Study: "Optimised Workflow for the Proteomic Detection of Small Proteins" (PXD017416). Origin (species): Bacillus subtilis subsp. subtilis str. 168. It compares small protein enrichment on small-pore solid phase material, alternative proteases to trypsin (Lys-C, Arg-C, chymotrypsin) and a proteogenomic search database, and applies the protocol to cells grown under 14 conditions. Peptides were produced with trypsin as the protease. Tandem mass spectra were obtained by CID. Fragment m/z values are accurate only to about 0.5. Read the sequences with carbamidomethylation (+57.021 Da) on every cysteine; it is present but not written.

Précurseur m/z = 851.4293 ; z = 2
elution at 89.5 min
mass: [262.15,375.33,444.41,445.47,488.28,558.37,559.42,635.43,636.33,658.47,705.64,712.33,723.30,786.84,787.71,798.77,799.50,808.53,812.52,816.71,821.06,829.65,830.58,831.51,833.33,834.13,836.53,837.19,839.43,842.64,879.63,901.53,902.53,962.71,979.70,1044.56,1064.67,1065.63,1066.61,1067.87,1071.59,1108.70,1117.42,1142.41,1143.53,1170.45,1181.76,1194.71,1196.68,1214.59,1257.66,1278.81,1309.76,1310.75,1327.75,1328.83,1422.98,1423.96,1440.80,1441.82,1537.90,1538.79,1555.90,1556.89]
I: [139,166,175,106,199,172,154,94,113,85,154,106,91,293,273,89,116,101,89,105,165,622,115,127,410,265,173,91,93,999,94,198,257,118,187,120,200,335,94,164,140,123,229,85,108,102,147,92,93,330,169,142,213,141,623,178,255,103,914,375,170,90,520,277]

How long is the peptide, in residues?
Peptide length = 14 residues.

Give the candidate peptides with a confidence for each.
EYMGIERSTFLIDK
Assignment confidence: secure, 99%

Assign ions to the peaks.
262.15 (y2), 375.33 (y3), 488.28 (y4), 635.43 (y5), 705.64 (y12²⁺), 723.30 (b6), 842.64 (p-H2O²⁺), 879.63 (b7), 962.71 (y8-NH3), 979.70 (y8), 1108.70 (y9), 1196.68 (b10-H2O), 1214.59 (b10), 1278.81 (y11), 1309.76 (b11-H2O), 1310.75 (b11-H2O 13C), 1327.75 (b11), 1328.83 (b11 13C), 1440.80 (b12), 1441.82 (b12 13C), 1537.90 (b13-H2O), 1555.90 (b13), 1556.89 (b13 13C)

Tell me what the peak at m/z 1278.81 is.
The signal at m/z 1278.81 is annotated y11: the last 11 residues (GIERSTFLIDK), charge 1+.

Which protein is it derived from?
Peroxiredoxin Bcp (ygaF, Q796Y8), residues 114 to 127.

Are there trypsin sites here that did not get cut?
The chain stayed uncut after R7, which makes 1.

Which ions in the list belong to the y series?
y2, y3, y4, y5, y8, y9, y11 and y12.